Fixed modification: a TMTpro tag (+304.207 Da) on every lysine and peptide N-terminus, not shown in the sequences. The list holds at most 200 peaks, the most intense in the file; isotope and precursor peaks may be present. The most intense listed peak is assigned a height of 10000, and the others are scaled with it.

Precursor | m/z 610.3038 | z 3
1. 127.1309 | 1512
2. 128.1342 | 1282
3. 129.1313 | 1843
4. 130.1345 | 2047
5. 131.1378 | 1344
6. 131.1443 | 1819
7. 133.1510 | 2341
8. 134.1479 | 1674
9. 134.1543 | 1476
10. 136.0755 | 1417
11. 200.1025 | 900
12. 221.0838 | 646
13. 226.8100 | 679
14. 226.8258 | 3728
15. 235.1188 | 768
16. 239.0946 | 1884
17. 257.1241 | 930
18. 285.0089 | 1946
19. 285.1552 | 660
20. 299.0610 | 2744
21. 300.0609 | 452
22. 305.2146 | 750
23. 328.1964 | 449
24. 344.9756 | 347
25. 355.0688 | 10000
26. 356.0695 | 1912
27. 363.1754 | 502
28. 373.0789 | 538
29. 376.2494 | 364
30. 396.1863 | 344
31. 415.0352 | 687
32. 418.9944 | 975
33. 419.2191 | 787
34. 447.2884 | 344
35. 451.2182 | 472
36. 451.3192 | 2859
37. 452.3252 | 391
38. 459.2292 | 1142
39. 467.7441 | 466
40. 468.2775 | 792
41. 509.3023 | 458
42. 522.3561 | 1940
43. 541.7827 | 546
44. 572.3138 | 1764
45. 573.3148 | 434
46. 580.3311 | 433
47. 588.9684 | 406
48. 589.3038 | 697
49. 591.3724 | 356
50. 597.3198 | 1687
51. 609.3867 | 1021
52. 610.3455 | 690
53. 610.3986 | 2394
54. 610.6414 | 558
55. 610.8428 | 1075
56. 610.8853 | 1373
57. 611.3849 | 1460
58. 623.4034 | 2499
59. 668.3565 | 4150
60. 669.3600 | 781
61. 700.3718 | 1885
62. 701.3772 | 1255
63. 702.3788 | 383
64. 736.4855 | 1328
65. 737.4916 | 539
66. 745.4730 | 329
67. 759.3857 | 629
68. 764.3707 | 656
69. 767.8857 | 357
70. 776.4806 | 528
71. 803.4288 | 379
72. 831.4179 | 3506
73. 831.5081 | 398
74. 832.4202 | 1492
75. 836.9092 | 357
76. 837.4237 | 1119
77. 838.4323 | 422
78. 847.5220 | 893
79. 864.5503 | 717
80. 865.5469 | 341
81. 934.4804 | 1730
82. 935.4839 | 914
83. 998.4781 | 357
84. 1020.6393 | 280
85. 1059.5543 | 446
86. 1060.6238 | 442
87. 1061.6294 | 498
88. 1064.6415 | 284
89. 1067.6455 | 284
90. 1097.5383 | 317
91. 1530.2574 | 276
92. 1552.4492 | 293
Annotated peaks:
764.37,y7
451.22,y8^2 +H
998.48,y9 +P
468.28,b1 +Y
597.32,b2 +E
668.36,b3 +A
831.42,b4 +Y
459.23,y5-64
572.31,y6-64
700.37,y7-64
419.22,y8-64^2
934.48,y9-64
803.43,a4
588.97,prec-64^3
136.08,immonium Y
305.21,whole tag
127.13,tag reporter
128.13,tag reporter
129.13,tag reporter
130.13,tag reporter
131.14,tag reporter
131.14,tag reporter
133.15,tag reporter
134.15,tag reporter
134.15,tag reporter
573.31,y6-64 iso1
589.30,prec-64^3 iso1
669.36,b3 iso1
701.38,y7-64 iso1
702.38,y7-64 iso2
832.42,b4 iso1
935.48,y9-64 iso1
ID: YEAYPHQLSGGM(ox)R, confident, 99%
PTMs: oxidation on M12 | Theoretical neutral mass: 1827.8899 Da | Error: -0.2 ppm | Share of listed intensity explained: 41% | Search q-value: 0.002 | Source protein: Putative oligopeptide transport system ATP-binding protein (appD, Q6ML33) | Organism: Bdellovibrio bacteriovorus | Measured neutral mass: 1827.890 Da | Order taken from the database: Q7-R13

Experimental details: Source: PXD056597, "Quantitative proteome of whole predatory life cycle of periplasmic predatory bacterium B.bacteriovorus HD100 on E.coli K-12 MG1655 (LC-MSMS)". Origin (species): Bdellovibrio bacteriovorus HD100. Cleavage enzyme: trypsin. MS used: Orbitrap Fusion Lumos.